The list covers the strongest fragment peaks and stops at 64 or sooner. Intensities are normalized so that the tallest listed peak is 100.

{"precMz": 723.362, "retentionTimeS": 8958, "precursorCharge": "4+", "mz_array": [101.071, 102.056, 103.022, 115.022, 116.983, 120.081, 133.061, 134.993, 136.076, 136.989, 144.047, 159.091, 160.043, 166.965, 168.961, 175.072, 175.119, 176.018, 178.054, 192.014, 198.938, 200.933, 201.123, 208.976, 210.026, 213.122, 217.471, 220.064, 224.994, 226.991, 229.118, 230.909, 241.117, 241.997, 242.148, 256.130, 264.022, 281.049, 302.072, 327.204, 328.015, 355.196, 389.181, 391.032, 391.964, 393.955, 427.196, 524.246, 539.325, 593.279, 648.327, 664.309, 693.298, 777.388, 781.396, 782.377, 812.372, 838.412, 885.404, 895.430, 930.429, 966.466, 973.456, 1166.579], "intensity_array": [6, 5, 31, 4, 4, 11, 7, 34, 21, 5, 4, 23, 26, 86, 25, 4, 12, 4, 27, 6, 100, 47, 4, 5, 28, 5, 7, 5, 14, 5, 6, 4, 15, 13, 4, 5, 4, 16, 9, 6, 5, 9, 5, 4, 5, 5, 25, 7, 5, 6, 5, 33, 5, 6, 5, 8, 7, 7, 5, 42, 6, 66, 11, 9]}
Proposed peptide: (+26)-VDWPSAVVEGGSSGSGLLTVAGDGSYQLR, low, 40% / other, low, 60%
Measured neutral mass: 2889.419 Da
Peaks accounted for:
  101.07 Q immonium
  102.06 E immonium
  136.08 Y immonium
  159.09 W immonium
  175.12 y1
  213.12 a2
  241.12 b2
  256.13 int PSA
  355.20 int PSAV
  427.20 b3
  524.25 b4
  593.28 b5-H2O
  664.31 b6-H2O
  781.40 b7
  838.41 y7
  895.43 y8
  966.47 y9
  1166.58 y11

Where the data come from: The protease here was trypsin. The experiment used Q Exactive HF as its mass spectrometer.